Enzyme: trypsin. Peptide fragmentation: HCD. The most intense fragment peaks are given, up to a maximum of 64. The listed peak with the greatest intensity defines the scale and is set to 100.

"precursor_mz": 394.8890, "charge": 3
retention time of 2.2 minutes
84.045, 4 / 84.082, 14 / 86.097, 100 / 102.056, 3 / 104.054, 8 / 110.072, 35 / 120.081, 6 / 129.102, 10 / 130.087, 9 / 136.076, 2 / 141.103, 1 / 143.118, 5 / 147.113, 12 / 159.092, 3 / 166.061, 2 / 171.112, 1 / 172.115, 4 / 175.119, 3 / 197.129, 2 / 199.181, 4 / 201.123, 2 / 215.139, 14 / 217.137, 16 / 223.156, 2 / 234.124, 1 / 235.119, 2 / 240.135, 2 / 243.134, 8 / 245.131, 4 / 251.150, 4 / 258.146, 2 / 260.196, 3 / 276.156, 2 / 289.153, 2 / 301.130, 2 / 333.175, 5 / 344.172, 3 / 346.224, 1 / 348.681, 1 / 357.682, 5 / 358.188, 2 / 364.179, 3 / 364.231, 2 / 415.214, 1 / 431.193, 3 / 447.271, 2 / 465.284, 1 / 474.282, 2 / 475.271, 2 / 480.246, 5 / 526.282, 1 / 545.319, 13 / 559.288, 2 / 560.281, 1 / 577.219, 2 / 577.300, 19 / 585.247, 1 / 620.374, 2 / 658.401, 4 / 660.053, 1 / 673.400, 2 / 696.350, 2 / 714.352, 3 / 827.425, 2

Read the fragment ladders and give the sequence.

For precursor m/z 394.8890 and charge 3+: neutral mass 1181.645 Da.

The y-ion series, read from the C-terminus, with a start of 19.018 (water plus a proton):
y1 147.113: +128.095 = K
y2 276.156: +129.043 = E
y3 333.175: +57.019 = G
y4 480.246: +147.071 = F
y5 577.300: +97.054 = P
y6 714.352: +137.052 = H
Between the last y ion and the whole peptide (MH+): 468.30 = unidentified residues

Together the steps give [468.30]HPFGEK, with each open stretch written as its mass.

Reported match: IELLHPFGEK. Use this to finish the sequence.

468.30: IELL, 468.295 by calculation
Whole peptide: calculated 1181.644 Da, measured 1181.645.

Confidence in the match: confident
Fragment matches:
imm(E-18): 84.045
imm(K-17): 84.082
imm(L/I): 86.097
imm(E): 102.056
imm(H): 110.072
imm(F): 120.081
y1-18: 129.102
y1-17: 130.087
y1: 147.113
a2: 215.139
internal LH-28: 223.156
internal HP: 235.119
b2: 243.134
internal PF: 245.131
internal LH: 251.150
y2-18: 258.146
y2: 276.156
y5^2: 289.153
y3: 333.175
y6-18^2: 348.681
y6^2: 357.682
internal PFGE: 431.193
y4: 480.246
y9-18^2: 526.282
y5-18: 559.288
y5: 577.300
y6-18: 696.350
y6: 714.352